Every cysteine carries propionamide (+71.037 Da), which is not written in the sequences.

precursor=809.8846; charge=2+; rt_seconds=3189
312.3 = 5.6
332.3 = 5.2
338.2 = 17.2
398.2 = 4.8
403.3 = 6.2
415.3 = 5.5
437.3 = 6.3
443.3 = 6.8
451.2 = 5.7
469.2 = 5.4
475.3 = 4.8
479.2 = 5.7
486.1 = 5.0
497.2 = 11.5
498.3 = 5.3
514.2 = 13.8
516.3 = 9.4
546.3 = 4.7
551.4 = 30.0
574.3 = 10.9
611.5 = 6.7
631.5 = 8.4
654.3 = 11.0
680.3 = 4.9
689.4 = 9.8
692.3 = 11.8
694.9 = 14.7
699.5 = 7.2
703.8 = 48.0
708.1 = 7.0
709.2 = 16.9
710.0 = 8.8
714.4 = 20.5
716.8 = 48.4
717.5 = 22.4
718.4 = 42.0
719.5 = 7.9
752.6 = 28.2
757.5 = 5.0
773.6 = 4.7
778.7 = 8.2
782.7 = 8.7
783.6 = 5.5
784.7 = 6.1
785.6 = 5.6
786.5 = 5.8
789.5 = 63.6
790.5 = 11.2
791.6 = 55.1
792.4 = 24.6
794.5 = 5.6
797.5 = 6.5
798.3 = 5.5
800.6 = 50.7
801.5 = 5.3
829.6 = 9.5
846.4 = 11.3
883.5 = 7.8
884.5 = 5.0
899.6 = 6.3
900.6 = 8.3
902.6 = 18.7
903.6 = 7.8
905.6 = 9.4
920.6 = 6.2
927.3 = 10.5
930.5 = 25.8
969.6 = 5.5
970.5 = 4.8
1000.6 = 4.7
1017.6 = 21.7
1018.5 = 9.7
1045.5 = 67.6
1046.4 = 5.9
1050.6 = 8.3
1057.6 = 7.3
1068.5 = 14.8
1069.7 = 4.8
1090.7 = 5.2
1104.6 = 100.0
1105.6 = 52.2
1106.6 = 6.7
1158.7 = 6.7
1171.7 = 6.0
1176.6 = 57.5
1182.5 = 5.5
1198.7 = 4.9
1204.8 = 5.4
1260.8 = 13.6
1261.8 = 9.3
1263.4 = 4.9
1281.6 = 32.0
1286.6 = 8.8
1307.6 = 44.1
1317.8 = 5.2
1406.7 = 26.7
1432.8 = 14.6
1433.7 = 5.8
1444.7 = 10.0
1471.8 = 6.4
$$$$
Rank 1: VIVMMDDTYNVYR - very strong, 99%
Modifications: none; Formula: C71H111N17O22S2; Cleavages seen: 10 of 12; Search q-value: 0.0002; Neutral mass: 1617.755 Da; Stretches of unproven order: V1-I2, D7-T8
Peak identities:
  338.2 y2 +YR
  437.3 y3 +V
  551.4 y4 +N
  714.4 y5 +Y
  930.5 y7 +DT
  1045.5 y8 +D
  1176.6 y9 +M
  1307.6 y10 +M
  654.3 y10++
  1406.7 y11 +V
  703.8 y11++
  312.3 b3 +VIV
  443.3 b4 +M
  574.3 b5 +M
  689.4 b6 +D
  905.6 b8 +DT
  1068.5 b9 +Y
  1182.5 b10 +N
  1281.6 b11 +V
  1444.7 b12 +Y
  797.5 y6-H2O
  514.2 y8-H2O++
  694.9 y11-H2O++
  786.5 b7-H2O
  1050.6 b9-H2O
  415.3 a4
  546.3 a5
  800.6 parent-H2O++
  1046.4 y8 isotope
  1069.7 b9 isotope

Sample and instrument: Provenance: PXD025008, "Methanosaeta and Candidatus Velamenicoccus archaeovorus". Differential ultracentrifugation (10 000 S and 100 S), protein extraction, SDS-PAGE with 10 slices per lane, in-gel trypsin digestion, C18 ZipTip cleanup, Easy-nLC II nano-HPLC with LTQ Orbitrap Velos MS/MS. The protease used was trypsin. MS2 spectra: CID, acquired on LTQ Orbitrap Velos. Fragment masses are of low resolution, good to about 0.5 m/z.